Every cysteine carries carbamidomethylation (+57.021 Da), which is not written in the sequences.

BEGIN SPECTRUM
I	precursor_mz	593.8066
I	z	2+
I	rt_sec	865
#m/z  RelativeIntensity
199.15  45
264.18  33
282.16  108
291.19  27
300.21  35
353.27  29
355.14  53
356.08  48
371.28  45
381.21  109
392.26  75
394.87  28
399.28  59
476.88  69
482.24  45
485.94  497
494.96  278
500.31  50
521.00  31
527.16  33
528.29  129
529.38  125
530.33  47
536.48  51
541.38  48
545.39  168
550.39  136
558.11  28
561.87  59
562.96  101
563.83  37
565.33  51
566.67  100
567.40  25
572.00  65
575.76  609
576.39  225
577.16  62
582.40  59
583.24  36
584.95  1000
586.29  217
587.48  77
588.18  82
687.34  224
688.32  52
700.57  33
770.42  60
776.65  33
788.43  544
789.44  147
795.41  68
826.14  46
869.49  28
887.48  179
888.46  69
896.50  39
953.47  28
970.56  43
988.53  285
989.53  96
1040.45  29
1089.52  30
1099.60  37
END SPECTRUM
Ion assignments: 291.19 y3, 392.26 y4, 586.29 y6, 687.34 y7, 788.43 y8, 887.48 y9, 988.53 y10, 494.96 y10^2, 1089.52 y11, 545.39 y11^2, 199.15 b2, 300.21 b3, 399.28 b4, 500.31 b5, 795.41 b8, 896.50 b9, 953.47 b10, 1040.45 b11, 770.42 y8-H2O, 869.49 y9-H2O, 970.56 y10-H2O, 485.94 y10-H2O^2, 282.16 b3-H2O, 381.21 b4-H2O, 482.24 b5-H2O, 371.28 a4, 584.95 prec-H2O^2, 587.48 y6 M+1, 688.32 y7 M+1, 789.44 y8 M+1, 888.46 y9 M+1, 989.53 y10 M+1
Call: PTTVTTGHTGSK
P(correct): 99%
Other candidates: none found
PTMs: none
Monoisotopic mass: 1185.5990 Da
Mass error: -0.3 ppm
Explained intensity: 65%
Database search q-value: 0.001
Species: Mus musculus
Neutral mass: 1185.599 Da
Residues whose order the peaks leave open: G7-H8

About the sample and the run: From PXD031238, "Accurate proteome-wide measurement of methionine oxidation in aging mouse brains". Organism of origin: Mus musculus. Protease for the digest: trypsin. MS2 spectra: CID, acquired on Orbitrap Fusion Lumos. Fragment m/z values are accurate only to about 0.5.